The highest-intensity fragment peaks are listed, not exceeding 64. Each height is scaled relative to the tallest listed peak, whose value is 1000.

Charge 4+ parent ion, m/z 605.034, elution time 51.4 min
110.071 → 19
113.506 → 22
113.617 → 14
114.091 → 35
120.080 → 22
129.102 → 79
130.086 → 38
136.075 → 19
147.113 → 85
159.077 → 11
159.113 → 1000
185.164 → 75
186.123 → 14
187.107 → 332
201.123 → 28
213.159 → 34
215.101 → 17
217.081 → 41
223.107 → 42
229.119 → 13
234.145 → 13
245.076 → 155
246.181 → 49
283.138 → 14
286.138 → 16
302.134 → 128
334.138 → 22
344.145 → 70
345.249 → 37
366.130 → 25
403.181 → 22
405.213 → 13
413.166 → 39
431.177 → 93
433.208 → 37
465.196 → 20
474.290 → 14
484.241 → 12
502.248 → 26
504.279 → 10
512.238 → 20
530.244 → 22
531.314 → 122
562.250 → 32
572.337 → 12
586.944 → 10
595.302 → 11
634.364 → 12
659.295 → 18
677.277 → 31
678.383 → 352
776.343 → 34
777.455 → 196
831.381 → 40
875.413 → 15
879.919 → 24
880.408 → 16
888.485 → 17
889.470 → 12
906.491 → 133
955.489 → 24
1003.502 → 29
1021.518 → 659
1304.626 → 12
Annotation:
y1 +K 147.113
y2 +S 234.145
y8 955.489
y11 +PDH 1304.626
y14^2+ +PME 831.381
y15^2+ +P 879.919
y15^3+ 586.944
b3 +SYD 366.130
b4 +V 465.196
b5 +P 562.250
b6 +P 659.295
y1-H2O 129.102
y1-NH3 130.086
a2 223.107
imm. H 110.071
imm. F 120.080
imm. Y 136.075
Ranked matches:
#1 SYDVPPPPMEPDHPFYSNISK 0.90
Mods: none
Calculated mass: 2416.1045 Da
Explained intensity: 11%
Bond coverage: 9 of 20
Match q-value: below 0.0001
Measured neutral mass: 2416.107 Da
Residues the ladder does not order: S1-D3, P8-E10, P11-H13, P14-I19
Probably co-isolated: SVDEVFGEVVK [z=2] - b2 187.107, y2 246.181, b3 302.134, y3 345.249, b4 431.177, y4 474.290, b5 530.244, y5 531.314, y6 678.383, y7 777.455, y8 906.491, y9 1021.518

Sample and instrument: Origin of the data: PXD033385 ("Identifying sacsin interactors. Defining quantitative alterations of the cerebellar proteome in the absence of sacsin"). The study covers Homo sapiens and Mus musculus. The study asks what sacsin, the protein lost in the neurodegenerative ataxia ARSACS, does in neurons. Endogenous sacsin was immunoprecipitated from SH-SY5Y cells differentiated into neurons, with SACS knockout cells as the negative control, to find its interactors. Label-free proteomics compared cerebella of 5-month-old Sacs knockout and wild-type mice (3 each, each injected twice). Conditions of this sample: strain: C57BL/6; material: cerebellum; genotype: Sacs knockout; extract: whole tissue lysate (8 M urea); method: Orbitrap Exploris 480. Proteins were proteolysed with trypsin. Fragmentation: HCD.